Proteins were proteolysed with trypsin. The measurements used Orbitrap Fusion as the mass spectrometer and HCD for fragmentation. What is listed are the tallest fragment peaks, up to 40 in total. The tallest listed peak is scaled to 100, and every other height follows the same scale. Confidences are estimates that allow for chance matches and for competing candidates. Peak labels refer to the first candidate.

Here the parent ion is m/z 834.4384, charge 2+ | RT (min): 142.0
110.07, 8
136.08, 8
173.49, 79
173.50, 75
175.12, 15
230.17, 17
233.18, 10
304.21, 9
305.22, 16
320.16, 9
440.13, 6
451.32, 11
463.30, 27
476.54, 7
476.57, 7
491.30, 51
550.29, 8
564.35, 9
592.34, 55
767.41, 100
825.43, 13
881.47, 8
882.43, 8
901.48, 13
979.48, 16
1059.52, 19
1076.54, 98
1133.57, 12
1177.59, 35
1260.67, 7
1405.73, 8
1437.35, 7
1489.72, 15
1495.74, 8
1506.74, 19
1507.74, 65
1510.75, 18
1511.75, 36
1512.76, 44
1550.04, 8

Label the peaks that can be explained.
- y1, 175.12
- y7, 767.41
- y8, 882.43
- y9, 979.48
- y10, 1076.54
- y11, 1177.59
- b1, 491.30
- b2, 592.34
- b5, 901.48
- y10-NH3, 1059.52
- a1, 463.30
- a2, 564.35
- prec-H2O 2+, 825.43
- imm(Y), 136.08
- intact tag, 305.22

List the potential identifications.
[+304.2071]-WTPPDSVVSGYR
Reliability: near certain

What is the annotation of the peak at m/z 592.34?
mz=592.34; ion=b2; description=the first 2 residues (WT), charge 1+

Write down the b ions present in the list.
b1, b2 and b5.

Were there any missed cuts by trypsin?
Missed cleavages: none.